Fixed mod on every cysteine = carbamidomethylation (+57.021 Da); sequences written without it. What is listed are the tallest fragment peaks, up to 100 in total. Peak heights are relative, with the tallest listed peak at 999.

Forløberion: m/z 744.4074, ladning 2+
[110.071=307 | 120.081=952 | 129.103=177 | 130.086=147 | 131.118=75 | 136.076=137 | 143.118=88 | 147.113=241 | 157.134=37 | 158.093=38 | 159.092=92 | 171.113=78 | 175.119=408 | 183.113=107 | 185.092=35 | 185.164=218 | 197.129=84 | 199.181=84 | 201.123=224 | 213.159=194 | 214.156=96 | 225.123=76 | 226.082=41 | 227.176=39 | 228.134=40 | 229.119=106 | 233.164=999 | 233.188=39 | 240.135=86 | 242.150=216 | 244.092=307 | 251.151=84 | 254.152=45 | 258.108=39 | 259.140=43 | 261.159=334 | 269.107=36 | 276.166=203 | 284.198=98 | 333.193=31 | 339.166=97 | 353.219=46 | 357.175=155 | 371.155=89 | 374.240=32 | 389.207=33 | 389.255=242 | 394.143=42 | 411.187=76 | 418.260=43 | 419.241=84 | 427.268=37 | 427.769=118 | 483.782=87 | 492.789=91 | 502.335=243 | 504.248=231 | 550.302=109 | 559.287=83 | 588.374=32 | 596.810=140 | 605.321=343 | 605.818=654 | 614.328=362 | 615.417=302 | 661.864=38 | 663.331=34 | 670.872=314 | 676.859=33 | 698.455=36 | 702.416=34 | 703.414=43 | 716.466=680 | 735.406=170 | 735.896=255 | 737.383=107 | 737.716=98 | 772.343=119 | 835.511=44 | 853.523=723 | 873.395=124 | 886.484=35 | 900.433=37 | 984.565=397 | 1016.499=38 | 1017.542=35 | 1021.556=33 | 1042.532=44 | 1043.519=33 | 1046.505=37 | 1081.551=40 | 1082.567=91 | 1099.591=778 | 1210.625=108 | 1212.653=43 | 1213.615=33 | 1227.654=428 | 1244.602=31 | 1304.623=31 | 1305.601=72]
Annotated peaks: 175.119 -> y1 +R, 276.166 -> y2 +T, 389.255 -> y3 +L, 502.335 -> y4 +L, 615.417 -> y5 +L, 716.466 -> y6 +T, 853.523 -> y7 +H, 427.268 -> y7(2+), 984.565 -> y8 +M, 492.789 -> y8(2+), 1099.591 -> y9 +D, 550.302 -> y9(2+), 1227.654 -> y10 +Q, 614.328 -> y10(2+), 670.872 -> y11(2+) +L, 261.159 -> b2 +FL, 504.248 -> b4 +QD, 772.343 -> b6 +MH, 873.395 -> b7 +T, 1212.653 -> b10 +LLL, 158.093 -> y1-17, 259.140 -> y2-17, 698.455 -> y6-18, 835.511 -> y7-18, 418.260 -> y7-18(2+), 483.782 -> y8-18(2+), 1082.567 -> y9-17, 1210.625 -> y10-17, 605.321 -> y10-18(2+), 605.818 -> y10-17(2+), 661.864 -> y11-18(2+), 1081.551 -> b9-18, 233.164 -> a2, 735.406 -> precursor-18(2+), 735.896 -> precursor-17(2+), 199.181 -> internal LL-28, 214.156 -> internal LQ-28, 227.176 -> internal LL, 242.150 -> internal LQ, 244.092 -> internal QD, 269.107 -> internal MH, 357.175 -> internal LQD, 110.071 -> Imm-H, 120.081 -> Imm-F
Matches:
  FLQDMHTLLLTR 99%
Modifications: none
Elemental formula: C67H110N18O18S
Theoretical neutral mass: 1486.7966 Da
Matched intensity: 73%
Protein's organism: Homo sapiens
Precursor neutral mass: 1486.800 Da

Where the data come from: The sample analysed here came from Homo sapiens. Experimental condition: material: peripheral blood mononuclear cell nuclear extract; treatment: none (nuclear proteome); extract: nuclear extract, FASP digest; method: label-free, SAX fractionation; fraction: SAX pH 6. Cleavage enzyme: trypsin. The peptide ions were fragmented by HCD.